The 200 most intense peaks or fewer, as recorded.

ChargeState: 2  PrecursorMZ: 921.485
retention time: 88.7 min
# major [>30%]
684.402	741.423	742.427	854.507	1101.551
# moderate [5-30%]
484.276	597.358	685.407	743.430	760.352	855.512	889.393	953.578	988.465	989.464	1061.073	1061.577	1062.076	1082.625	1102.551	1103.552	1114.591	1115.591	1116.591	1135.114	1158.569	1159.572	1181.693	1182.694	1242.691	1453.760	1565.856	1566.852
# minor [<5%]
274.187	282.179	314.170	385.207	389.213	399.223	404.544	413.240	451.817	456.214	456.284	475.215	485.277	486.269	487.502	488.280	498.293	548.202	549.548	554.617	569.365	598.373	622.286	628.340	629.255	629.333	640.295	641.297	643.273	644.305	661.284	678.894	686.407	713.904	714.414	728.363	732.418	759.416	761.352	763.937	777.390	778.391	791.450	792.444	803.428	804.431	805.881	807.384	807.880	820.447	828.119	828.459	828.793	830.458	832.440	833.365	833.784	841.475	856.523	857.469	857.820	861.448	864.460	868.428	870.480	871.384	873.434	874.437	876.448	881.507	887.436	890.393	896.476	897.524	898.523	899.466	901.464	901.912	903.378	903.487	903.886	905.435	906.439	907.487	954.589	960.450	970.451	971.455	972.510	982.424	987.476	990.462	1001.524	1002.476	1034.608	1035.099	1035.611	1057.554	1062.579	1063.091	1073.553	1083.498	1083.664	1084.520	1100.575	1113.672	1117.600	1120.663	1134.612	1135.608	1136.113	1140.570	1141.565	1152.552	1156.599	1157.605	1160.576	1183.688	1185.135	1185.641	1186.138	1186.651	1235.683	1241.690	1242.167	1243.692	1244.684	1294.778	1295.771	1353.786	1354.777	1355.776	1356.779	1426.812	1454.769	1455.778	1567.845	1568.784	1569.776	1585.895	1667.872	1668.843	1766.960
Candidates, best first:
  METGEIVQ[+0.9840]VIGPVVDVR, probability 99%
PTMs: deamidation on Q8
Explained intensity: 61%
Precursor neutral mass: 1840.955 Da
Assigned peaks:
* 274.187 = y2
* 389.213 = y3
* 488.280 = y4
* 684.402 = y6
* 741.423 = y7
* 854.507 = y8
* 953.578 = y9
* 1082.625 = y10
* 1181.693 = y11
* 1294.778 = y12
* 791.450 = y15^2+
* 548.202 = b5
* 661.284 = b6
* 760.352 = b7
* 889.393 = b8
* 988.465 = b9
* 1101.551 = b10
* 1158.569 = b11
* 1453.760 = b14
* 1568.784 = b15
* 1667.872 = b16
* 643.273 = b6-H2O
* 871.384 = b8-H2O
* 970.451 = b9-H2O
* 1084.520 = b10-NH3
* 1140.570 = b11-H2O
* 1073.553 = a10
* 314.170 = int. VVD
* 399.223 = int. GEIV
* 413.240 = int. VVDV
* 685.407 = y6 isotope
* 686.407 = y6 2nd isotope
* 742.427 = y7 isotope
* 743.430 = y7 2nd isotope
* 761.352 = b7 isotope
* 855.512 = y8 isotope
* 856.523 = y8 2nd isotope
* 890.393 = b8 isotope
* 954.589 = y9 isotope
* 971.455 = b9-H2O isotope
* 989.464 = b9 isotope
* 990.462 = b9 2nd isotope
* 1102.551 = b10 isotope
* 1103.552 = b10 2nd isotope
* 1141.565 = b11-H2O isotope
* 1159.572 = b11 isotope
* 1160.576 = b11 2nd isotope
* 1182.694 = y11 isotope
* 1183.688 = y11 2nd isotope
* 1295.771 = y12 isotope
* 1454.769 = b14 isotope
* 1455.778 = b14 2nd isotope
* 1569.776 = b15 isotope

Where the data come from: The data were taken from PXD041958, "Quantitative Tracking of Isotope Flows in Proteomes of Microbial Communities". The sample: organism: acid mine drainage microbial community; material: biofilm; time: time point 0; setting: laboratory bioreactor, 40 °C, aerobic. The protease used was trypsin. Fragmentation by CID; spectra measured on LTQ Orbitrap Velos.